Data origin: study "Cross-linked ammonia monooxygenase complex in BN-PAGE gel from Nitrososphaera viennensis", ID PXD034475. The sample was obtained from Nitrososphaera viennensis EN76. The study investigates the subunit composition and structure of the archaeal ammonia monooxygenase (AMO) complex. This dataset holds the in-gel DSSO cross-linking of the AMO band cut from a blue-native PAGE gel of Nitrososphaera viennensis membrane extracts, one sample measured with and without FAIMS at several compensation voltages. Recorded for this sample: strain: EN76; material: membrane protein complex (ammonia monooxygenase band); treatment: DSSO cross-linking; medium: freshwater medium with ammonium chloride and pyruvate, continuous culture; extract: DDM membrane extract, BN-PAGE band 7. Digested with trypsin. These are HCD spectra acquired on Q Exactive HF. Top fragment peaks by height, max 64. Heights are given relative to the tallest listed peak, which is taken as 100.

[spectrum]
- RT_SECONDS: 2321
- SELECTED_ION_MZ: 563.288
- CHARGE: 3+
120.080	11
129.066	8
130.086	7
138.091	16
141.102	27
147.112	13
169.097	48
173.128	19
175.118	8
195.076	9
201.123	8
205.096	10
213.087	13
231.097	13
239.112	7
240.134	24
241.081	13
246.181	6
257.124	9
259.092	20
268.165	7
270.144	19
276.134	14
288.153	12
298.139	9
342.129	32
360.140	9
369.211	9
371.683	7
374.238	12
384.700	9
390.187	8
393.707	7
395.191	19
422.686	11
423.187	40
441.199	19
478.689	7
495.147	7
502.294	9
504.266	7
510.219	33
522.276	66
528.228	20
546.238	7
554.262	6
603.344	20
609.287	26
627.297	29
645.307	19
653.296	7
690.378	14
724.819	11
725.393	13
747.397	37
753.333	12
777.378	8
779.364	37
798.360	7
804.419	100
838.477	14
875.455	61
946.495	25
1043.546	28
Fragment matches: 147.112 y1 +K; 246.181 y2 +V; 374.238 y3 +Q; 502.294 y4 +Q; 603.344 y5 +T; 690.378 y6 +S; 747.397 y7 +G; 804.419 y8 +G; 875.455 y9 +A; 946.495 y10 +A; 1043.546 y11 +P; 522.276 y11 2+; 259.092 b2 +EE; 360.140 b3 +T; 546.238 b5 +VS; 645.307 b6 +V; 130.086 y1-NH3; 393.707 y8-H2O 2+; 241.081 b2-H2O; 342.129 b3-H2O; 441.199 b4-H2O; 528.228 b5-H2O; 627.297 b6-H2O; 231.097 a2; 129.066 AG internal; 141.102 PA-CO internal; 169.097 PA internal; 173.128 TV-CO internal; 201.123 TV internal; 240.134 PAA internal; 257.124 QQ internal; 268.165 VPA internal; 270.144 TVS-H2O internal; 288.153 TVS internal
Match: EETVSVPAAGGSTQQVK
Confidence: firm, 99%
Modified residues: none; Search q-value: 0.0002; Species: Nitrososphaera viennensis; Order taken from the database: V4-S5